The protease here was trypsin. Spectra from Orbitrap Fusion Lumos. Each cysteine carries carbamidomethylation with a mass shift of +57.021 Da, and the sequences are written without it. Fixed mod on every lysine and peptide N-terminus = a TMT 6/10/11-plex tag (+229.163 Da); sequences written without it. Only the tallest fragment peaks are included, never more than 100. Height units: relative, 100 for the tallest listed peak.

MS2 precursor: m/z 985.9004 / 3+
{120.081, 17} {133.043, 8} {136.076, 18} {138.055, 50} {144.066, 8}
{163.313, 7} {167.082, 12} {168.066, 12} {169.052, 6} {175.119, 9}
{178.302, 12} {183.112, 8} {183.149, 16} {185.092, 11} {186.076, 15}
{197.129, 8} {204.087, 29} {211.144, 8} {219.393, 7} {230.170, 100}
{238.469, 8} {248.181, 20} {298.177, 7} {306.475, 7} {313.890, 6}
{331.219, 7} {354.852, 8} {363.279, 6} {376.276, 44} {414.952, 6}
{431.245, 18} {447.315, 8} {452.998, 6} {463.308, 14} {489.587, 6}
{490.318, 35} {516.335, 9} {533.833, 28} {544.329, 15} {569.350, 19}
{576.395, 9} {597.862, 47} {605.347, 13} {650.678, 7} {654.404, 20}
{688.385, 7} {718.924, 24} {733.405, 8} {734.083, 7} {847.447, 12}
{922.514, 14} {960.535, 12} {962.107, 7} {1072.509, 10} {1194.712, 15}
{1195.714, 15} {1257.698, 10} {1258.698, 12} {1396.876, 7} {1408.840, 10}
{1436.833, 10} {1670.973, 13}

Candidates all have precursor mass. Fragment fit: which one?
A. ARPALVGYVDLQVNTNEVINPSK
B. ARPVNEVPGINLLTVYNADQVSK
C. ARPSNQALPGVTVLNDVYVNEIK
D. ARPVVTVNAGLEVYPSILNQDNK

Best fit: D
The number of matched b and y ions is 2 for A, 2 for B, 1 for C and 14 for D.

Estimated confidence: confident
Peak annotations: 136.076 (imm Y); 230.170 (cleaved tag); 298.177 (internal-PSI); 376.276 (y1); 490.318 (y2); 533.833 (b8++); 569.350 (b9++); 597.862 (b10++); 605.347 (y3); 654.404 (b11++); 718.924 (b12++); 733.405 (y4); 847.447 (y5); 960.535 (y6); 1194.712 (b10); 1195.714 (b10 isotope); 1257.698 (y9); 1258.698 (y9 isotope); 1408.840 (a12); 1436.833 (b12)